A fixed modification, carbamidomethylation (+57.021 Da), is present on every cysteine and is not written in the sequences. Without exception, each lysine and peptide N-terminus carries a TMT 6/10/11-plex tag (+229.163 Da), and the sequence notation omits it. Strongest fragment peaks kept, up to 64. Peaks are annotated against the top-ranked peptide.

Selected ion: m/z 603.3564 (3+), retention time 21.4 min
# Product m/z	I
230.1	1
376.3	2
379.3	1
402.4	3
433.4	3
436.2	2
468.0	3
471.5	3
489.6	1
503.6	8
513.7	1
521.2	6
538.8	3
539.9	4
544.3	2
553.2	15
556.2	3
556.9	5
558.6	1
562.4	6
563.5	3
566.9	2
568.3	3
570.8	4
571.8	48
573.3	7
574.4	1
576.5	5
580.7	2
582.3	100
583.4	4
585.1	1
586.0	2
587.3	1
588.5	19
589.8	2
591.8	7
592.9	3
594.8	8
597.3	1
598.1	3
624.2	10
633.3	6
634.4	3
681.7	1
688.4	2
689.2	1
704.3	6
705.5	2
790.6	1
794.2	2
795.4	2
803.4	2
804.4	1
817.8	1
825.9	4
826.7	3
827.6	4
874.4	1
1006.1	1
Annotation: y1+ 376.3; y2+ 433.4; y3+ 562.4; y4+ 633.3; y5+ 704.3; y6++ 402.4; b6++ 553.2; b7++ 588.5; b8++ 624.2; y3+ iso1 563.5; y4+ iso1 634.4; y5+ iso1 705.5
Assignment: KAM(ox)EAVAAQ(deam)GK (confidence 99%)
Molecular formula: C70[13C]12H141N16[15N]3O23S
Calculated monoisotopic mass: 1807.0482 Da
Explained intensity: 22%
Bonds covered: 6 of 10
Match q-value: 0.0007
Precursor neutral mass: 1807.047 Da
Order not shown by the fragments: K1-A5

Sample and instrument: Sample from Homo sapiens. Proteins were proteolysed with trypsin. Acquisition details: instrument Orbitrap Fusion, fragmentation CID. Fragments were measured at unit resolution, so match them within 0.5 m/z.